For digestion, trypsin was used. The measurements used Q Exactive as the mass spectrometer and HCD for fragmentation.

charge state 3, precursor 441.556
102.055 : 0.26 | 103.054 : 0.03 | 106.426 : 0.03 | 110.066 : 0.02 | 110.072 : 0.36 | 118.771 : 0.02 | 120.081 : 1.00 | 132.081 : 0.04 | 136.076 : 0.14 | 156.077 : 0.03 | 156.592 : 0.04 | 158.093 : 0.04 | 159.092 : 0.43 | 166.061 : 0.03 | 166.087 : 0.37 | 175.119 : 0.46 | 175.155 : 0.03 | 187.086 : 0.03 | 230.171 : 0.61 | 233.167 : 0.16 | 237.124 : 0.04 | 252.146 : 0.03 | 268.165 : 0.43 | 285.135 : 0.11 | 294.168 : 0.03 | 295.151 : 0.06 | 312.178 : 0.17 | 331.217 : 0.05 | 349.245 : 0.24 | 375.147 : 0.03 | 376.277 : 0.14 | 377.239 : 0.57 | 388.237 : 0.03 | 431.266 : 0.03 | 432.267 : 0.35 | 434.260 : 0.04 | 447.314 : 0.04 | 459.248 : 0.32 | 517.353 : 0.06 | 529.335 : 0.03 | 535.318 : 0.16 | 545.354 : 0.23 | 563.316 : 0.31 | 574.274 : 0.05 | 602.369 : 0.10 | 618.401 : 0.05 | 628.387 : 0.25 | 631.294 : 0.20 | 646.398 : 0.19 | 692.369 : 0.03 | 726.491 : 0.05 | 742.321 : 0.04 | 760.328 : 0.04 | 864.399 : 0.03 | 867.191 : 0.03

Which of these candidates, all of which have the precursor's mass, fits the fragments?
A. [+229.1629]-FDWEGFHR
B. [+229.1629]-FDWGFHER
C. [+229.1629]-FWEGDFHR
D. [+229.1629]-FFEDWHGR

The answer is C.

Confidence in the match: confident
Assignments:
mz,ion
175.119,y1
312.178,y2
156.592,y2^2+
459.248,y3
574.274,y4
631.294,y5
760.328,y6
377.239,b1
563.316,b2
692.369,b3
864.399,b5
158.093,y1-NH3
294.168,y2-H2O
295.151,y2-NH3
742.321,y6-H2O
349.245,a1
535.318,a2
285.135,internal-FH
102.055,imm. E
110.072,imm. H
120.081,imm. F
159.092,imm. W
230.171,whole tag